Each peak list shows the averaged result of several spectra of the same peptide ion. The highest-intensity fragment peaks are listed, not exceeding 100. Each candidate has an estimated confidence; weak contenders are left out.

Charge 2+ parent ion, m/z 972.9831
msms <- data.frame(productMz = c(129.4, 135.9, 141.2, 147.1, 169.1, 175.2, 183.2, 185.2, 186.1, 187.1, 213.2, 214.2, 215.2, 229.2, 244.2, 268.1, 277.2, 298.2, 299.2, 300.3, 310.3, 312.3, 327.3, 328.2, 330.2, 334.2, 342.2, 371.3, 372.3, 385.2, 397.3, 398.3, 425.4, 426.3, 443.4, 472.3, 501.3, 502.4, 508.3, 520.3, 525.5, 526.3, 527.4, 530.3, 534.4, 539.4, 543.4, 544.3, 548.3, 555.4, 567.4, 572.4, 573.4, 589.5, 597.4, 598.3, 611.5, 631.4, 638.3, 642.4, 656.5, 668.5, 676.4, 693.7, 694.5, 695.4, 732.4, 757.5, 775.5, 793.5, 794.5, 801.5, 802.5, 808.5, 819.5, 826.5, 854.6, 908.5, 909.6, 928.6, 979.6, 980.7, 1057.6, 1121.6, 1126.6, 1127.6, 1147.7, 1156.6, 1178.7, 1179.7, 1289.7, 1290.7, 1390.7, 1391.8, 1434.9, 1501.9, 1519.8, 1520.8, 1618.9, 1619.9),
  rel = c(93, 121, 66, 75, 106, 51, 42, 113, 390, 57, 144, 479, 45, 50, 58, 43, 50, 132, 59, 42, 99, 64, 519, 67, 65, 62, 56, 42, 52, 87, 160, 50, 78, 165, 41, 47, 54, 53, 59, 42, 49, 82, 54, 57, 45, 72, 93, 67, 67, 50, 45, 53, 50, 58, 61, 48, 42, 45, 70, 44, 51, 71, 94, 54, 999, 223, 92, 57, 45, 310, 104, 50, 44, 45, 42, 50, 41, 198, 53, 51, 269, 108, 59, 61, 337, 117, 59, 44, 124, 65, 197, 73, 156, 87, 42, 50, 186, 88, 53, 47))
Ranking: {"NVLVETYFADVPAESYK": 0.99}
Modified residues: none | Chemical formula: C90H133N19O29 | Monoisotopic mass: 1943.9517 Da | Explained intensity: 59% | Cleavages seen: 14 of 16 | Residues the ladder does not order: N1-V2, S15-Y16
Labelled peaks:
- 694.5: y6
- 327.3: b3
- 214.2: b2
- 186.1: a2
- 1126.6: y10
- 793.5: y7
- 979.6: y9
- 695.4: y6 13C
- 908.5: y8
- 1289.7: y11
- 1519.8: y13
- 426.3: b4
- 397.3: y3
- 1390.7: y12
- 1127.6: y10 13C
- 980.7: y9 13C
- 794.5: y7 13C
- 310.3: y2 or b3-17
- 676.4: y6-18
- 1520.8: y13 13C
- 1391.8: y12 13C
- 526.3: y4
- 147.1: y1
- 1290.7: y11 13C
- 638.3: b6-18
- 597.4: y5
- 508.3: y4-18
- 909.6: y8 13C
- 656.5: b6
- 801.5: b7-18
- 555.4: b5
- 775.5: y7-18
- 819.5: b7

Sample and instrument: Organism: Zea mays. Fragmentation used: HCD. Expect fragment mass errors of up to 0.5 m/z.